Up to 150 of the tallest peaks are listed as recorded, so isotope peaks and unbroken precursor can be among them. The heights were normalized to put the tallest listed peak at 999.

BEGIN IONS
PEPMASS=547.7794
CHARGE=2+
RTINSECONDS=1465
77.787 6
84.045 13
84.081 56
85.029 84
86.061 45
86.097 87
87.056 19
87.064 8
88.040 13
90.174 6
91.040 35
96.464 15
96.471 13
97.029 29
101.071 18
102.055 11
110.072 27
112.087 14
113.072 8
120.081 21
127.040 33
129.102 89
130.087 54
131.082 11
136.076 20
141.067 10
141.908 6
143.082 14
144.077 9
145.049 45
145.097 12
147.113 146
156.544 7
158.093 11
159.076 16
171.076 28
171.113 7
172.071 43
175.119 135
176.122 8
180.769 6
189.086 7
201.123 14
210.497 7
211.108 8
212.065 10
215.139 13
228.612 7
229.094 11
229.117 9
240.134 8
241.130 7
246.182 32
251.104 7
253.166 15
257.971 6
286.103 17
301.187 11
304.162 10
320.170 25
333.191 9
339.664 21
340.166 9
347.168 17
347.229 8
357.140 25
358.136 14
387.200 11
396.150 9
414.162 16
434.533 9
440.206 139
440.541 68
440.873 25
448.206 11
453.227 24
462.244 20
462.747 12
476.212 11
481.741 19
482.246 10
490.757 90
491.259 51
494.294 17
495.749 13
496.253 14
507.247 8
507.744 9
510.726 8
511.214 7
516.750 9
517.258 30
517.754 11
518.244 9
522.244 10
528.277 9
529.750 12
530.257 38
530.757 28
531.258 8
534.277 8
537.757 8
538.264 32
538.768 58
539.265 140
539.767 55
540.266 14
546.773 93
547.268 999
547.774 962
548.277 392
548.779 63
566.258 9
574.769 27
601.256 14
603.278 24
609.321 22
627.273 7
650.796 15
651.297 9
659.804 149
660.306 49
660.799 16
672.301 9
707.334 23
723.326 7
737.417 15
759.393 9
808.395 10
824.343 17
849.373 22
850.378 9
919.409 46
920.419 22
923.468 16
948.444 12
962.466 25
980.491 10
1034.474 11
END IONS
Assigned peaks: 147.113 [y_1], 246.182 [y_2], 347.229 [y_3], 494.294 [y_4], 609.321 [y_5], 737.417 [y_6], 923.468 [y_8], 462.244 [y_8²⁺], 980.491 [y_9], 490.757 [y_9²⁺], 172.071 [b_2], 229.094 [b_3], 358.136 [b_4], 601.256 [b_6], 849.373 [b_8], 948.444 [b_9], 129.102 [y_1-H2O], 130.087 [y_1-NH3], 481.741 [y_9-H2O²⁺], 212.065 [b_3-NH3], 87.056 [a_1], 144.077 [a_2], 538.768 [p-H2O²⁺], 539.265 [p-NH3²⁺], 547.774 [p²⁺], 84.045 [immonium E-H2O], 84.081 [immonium K-NH3], 88.040 [immonium D], 102.055 [immonium E], 120.081 [immonium F], 462.747 [y_8²⁺ isotope], 482.246 [y_9-H2O²⁺ isotope], 491.259 [y_9²⁺ isotope], 539.767 [p-NH3²⁺ isotope], 540.266 [p-NH3²⁺ 2nd isotope], 548.277 [p²⁺ isotope], 548.779 [p²⁺ 2nd isotope], 850.378 [b_8 isotope]
First choice: NGGEKDFTVK
Match confidence: 0.99
Runners-up: none found
Monoisotopic mass: 1093.5404 Da; Mass error: +3.5 ppm; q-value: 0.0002; Protein: Translocon-associated protein subunit alpha (WBGene00204471, A0A2A6CC55); Protein positions: 75-84; Protein's organism: Pristionchus pacificus; Residues the ladder does not order: none

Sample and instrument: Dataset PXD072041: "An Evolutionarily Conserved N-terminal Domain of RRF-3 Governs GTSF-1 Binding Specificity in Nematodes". Organisms in this study: Caenorhabditis briggsae and Pristionchus pacificus. Conditions of this sample: material: whole animals (gravid adults); genotype: wild type; treatment: IgG control (rabbit IgG); time: adult; extract: immunoprecipitation. Protein cleavage by trypsin. How were the spectra acquired? On Q Exactive Plus, using HCD.